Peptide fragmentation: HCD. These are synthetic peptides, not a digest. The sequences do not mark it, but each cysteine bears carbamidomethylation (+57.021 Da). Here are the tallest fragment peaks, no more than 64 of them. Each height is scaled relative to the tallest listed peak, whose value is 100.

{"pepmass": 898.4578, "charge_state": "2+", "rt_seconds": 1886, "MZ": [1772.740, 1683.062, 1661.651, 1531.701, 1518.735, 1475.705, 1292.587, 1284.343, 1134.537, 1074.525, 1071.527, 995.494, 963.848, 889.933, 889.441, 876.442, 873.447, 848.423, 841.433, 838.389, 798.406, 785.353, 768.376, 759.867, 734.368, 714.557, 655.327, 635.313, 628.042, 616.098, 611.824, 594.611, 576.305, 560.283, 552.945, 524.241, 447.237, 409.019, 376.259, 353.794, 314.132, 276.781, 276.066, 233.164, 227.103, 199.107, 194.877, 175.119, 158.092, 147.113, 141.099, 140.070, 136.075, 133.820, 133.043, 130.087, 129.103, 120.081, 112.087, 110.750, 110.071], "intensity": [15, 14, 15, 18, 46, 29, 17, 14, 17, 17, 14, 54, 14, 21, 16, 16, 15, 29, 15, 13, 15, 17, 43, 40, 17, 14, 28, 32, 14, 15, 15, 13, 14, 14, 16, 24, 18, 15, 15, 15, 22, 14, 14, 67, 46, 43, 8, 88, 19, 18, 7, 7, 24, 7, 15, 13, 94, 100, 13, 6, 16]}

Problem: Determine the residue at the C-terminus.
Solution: Arginine (R).

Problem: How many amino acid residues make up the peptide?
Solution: The peptide has 16 residues.

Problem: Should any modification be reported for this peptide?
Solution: No modifications to list.

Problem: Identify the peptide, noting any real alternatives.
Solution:
1. FIPESARFNVSTGNTR: 99%

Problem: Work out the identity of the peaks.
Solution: imm(R-NH3) at 112.087 | imm(F) at 120.081 | y1-NH3 at 158.092 | y1 at 175.119 | int(PE-CO) at 199.107 | int(PE) at 227.103 | a2 at 233.164 | y4 at 447.237 | y10++ at 576.305 | y11++ at 611.824 | y6 at 635.313 | y12++ at 655.327 | y7 at 734.368 | y14-NH3++ at 759.867 | y14++ at 768.376 | y8 at 848.423 | parent-H2O++ at 889.441 | parent-NH3++ at 889.933 | y9 at 995.494 | y14-NH3 at 1518.735

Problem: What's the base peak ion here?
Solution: Peak at m/z 120.081, assigned imm(F): the immonium ion of phenylalanine.

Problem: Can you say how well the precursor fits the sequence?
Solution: Calculated m/z: 898.4579; error: -0.1 ppm.